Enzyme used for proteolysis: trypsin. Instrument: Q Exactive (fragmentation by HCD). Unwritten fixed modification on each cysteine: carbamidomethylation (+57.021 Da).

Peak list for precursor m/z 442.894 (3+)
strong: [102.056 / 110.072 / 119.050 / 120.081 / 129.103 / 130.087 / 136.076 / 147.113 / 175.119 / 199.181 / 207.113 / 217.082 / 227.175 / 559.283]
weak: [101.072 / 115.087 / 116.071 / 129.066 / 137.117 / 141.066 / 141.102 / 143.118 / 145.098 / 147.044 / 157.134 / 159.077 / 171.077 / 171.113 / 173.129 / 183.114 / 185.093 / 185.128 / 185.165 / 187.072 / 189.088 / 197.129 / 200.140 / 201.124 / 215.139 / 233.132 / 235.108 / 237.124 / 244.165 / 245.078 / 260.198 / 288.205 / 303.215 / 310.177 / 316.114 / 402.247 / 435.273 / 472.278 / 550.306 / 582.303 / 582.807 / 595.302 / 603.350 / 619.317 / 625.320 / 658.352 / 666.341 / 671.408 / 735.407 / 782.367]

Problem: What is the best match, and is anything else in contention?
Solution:
  YADELAKM[Oxidation]ELK | very high, 99%

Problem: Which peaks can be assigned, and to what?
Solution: 102.056 = immonium E, 129.103 = y1-H2O, 130.087 = y1-NH3, 136.076 = immonium Y, 147.113 = y1, 207.113 = a2, 235.108 = b2, 260.198 = y2, 316.114 = int. ADE, 472.278 = y4-CH4SO, 550.306 = y10-CH4SO 2+, 582.303 = y10 2+, 582.807 = y10 2+ M+1, 671.408 = y6-CH4SO, 735.407 = y6

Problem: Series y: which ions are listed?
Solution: y1, y2, y6 and y10.

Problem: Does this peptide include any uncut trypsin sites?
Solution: 1, located after K7.

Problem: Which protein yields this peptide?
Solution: Tax1-binding protein 1 (TAX1BP1, Q86VP1, Homo sapiens), residues 555 to 565.